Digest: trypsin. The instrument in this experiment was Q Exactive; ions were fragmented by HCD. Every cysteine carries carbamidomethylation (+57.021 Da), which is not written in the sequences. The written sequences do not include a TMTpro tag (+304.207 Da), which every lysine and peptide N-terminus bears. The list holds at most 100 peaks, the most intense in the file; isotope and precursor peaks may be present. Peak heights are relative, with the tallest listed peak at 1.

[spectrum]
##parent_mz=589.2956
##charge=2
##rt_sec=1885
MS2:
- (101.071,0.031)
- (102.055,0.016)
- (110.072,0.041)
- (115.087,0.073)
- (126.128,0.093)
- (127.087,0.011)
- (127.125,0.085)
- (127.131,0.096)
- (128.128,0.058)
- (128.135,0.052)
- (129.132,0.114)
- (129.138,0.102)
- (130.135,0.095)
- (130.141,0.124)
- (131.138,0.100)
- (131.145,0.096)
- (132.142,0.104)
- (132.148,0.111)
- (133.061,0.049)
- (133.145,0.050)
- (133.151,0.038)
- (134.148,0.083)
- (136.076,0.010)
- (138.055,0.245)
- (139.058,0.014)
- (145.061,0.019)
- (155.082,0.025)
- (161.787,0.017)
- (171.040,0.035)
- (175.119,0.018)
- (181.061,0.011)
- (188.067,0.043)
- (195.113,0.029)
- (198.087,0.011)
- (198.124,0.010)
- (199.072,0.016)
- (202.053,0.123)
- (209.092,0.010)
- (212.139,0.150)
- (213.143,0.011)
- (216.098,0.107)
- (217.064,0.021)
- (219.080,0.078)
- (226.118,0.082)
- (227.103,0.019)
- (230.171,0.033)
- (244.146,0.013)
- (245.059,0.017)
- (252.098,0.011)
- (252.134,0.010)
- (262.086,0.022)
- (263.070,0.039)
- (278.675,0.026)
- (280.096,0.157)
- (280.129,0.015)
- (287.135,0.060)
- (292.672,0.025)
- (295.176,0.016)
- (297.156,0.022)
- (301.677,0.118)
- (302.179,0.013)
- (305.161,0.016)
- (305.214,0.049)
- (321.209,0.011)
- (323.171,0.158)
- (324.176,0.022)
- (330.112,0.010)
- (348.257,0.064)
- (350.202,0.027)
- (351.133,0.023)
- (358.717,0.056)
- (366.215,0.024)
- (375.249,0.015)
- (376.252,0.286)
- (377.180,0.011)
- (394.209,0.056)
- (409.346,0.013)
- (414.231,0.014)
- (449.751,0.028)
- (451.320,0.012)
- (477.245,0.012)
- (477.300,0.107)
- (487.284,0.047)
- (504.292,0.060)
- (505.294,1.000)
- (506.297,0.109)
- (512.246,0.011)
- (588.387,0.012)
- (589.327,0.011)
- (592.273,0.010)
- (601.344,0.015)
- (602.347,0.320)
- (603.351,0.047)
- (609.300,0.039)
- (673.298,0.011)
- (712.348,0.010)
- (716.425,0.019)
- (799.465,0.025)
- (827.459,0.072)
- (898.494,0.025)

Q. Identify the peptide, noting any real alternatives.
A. AEPPQAM[+15.9949]N
Probability correct: 0.98

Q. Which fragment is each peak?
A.
- Imm-Q, 101.07
- Imm-E, 102.06
- reporter, 126.13
- reporter, 127.13
- reporter, 127.13
- reporter, 128.13
- reporter, 128.14
- reporter, 129.13
- reporter, 129.14
- reporter, 130.14
- reporter, 130.14
- reporter, 131.14
- reporter, 131.15
- reporter, 132.14
- reporter, 132.15
- reporter, 133.15
- reporter, 133.15
- reporter, 134.15
- internal-PP, 195.11
- internal-PQ-CO, 198.12
- internal-EP-H2O, 209.09
- y2-CH4SO, 216.10
- internal-AM[+15.9949], 219.08
- internal-PQ, 226.12
- internal-EP, 227.10
- y2-H2O, 262.09
- y2-NH3, 263.07
- y2, 280.10
- y3-CH4SO, 287.14
- internal-PQA, 297.16
- cleaved tag, 305.21
- internal-PPQ, 323.17
- internal-PPQ isotope, 324.18
- a1, 348.26
- y3, 351.13
- b1, 376.25
- internal-PPQA, 394.21
- a2, 477.30
- b2-H2O, 487.28
- b2, 505.29
- b2 isotope, 506.30
- y5-CH4SO, 512.25
- b3, 602.35
- b3 isotope, 603.35
- y6-CH4SO, 609.30
- y6, 673.30
- a5, 799.47
- b5, 827.46
- b6, 898.49

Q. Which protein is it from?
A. Interleukin enhancer-binding factor 3 (ILF3, Q12906), residues 397 to 404.